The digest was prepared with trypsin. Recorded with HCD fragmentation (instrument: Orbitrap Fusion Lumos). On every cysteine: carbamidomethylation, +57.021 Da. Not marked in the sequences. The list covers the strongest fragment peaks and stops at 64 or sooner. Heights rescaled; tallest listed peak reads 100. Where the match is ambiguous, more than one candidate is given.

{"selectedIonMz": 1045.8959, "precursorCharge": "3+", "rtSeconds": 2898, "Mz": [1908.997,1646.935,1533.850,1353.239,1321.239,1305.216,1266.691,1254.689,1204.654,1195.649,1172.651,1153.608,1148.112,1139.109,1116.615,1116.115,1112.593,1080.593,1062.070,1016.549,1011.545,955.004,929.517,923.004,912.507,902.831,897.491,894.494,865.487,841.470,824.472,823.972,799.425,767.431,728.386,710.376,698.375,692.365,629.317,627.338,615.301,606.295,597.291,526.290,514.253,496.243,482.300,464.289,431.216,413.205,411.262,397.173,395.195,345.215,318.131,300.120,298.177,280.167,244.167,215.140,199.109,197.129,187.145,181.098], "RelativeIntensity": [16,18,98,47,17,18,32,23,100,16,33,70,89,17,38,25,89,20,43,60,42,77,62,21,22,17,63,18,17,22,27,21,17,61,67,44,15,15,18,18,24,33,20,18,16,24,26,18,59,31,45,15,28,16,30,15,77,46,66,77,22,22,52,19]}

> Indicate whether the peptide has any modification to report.
Yes, it has deamidation on N13 and oxidation on M14.

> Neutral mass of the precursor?
3134.666 Da, which is the difference m/z − 1.00728 multiplied by 3.

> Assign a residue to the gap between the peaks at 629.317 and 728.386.
Delta = 99.069; match: valine (V) (residue mass 99.068).

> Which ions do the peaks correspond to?
244.167 = y2 +PK; 345.215 = y3 +T; 606.295 = y5 +CT; 929.517 = y8 +PLI; 1016.549 = y9 +S; 1153.608 = y10 +H; 1266.691 = y11 +I; 1533.850 = y14 +PGL; 767.431 = y14++; 1646.935 = y15 +L; 823.972 = y15++; 897.491 = y16++ +M[+15.9949]; 1908.997 = y17 +N[+0.9840]; 955.004 = y17++; 1011.545 = y18++ +L; 1062.070 = y19++ +T; 1112.593 = y20++ +T; 1148.112 = y21++ +A; 1204.654 = y22++ +L; 1353.239 = y25++ +PTV; 215.140 = b2 +IT; 431.216 = b4 +TD; 629.317 = b6 +PT; 728.386 = b7 +V; 841.470 = b8 +L; 912.507 = b9 +A; 865.487 = y16-CH4SO++; 923.004 = y17-CH4SO++; 1080.593 = y20-CH4SO++; 1116.115 = y21-CH4SO++; 1139.109 = y21-H2O++; 1172.651 = y22-CH4SO++; 1195.649 = y22-H2O++; 1321.239 = y25-CH4SO++; 197.129 = b2-H2O; 298.177 = b3-H2O; 413.205 = b4-H2O; 710.376 = b7-H2O; 894.494 = b9-H2O; 187.145 = a2; 181.098 = int. PT-H2O; 199.109 = int. PT; 300.120 = int. TTD-H2O; 318.131 = int. TTD; 411.262 = int. PTVL; 482.300 = int. PTVLA; 824.472 = y15++ 13C; 1116.615 = y21-CH4SO++ 13C

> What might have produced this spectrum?
ITTDPTVLATTLN[+0.9840]M[+15.9949]LPGLIHSPLICTTPK
Confidence: 99%

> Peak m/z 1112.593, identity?
At m/z 1112.593 the ion is y20++, which denotes the last 20 residues (TTLNMLPGLIHSPLICTTPK), charge 2+.